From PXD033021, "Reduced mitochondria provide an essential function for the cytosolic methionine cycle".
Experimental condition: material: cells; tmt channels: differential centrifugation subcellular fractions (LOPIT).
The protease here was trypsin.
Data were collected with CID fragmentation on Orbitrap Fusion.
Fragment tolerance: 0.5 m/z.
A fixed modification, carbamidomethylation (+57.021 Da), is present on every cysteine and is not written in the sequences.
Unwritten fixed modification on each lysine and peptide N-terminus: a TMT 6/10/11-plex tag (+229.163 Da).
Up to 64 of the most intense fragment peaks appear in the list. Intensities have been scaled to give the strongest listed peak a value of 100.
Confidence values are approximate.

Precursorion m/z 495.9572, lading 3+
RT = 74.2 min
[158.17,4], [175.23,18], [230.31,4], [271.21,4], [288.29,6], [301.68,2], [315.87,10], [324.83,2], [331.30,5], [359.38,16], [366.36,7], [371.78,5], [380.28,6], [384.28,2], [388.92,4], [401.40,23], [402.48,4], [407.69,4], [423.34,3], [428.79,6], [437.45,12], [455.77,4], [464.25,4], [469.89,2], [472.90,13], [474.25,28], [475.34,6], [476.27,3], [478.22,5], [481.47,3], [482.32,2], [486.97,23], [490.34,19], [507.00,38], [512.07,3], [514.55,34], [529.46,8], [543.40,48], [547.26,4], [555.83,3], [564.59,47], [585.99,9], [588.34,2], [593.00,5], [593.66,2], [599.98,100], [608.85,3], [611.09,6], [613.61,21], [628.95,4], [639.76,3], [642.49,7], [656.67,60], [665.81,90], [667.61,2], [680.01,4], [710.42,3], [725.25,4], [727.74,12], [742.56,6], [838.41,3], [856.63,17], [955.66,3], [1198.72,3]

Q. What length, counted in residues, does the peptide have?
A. It contains 10 residues.

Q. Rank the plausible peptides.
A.
1. EDRENVLLLR | 99%

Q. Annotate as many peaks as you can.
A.
ion	m/z
y1	175.23
y2	288.29
y3	401.40
y4	514.55
y5	613.61
y6	727.74
y7	856.63
y8++	507.00
y9++	564.59
b1	359.38
b2	474.25
b3++	315.87
b5++	437.45
b6++	486.97
b7++	543.40
b8	1198.72
b8++	599.98
b9++	656.67
y1-NH3	158.17
a1	331.30
precursor-H2O+++	490.34
y3 M+1	402.48
b2 M+1	475.34

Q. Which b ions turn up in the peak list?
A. b1, b2, b3, b5, b6, b7, b8 and b9.

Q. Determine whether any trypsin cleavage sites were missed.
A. Missed cleavages: 1; C-terminal to R3.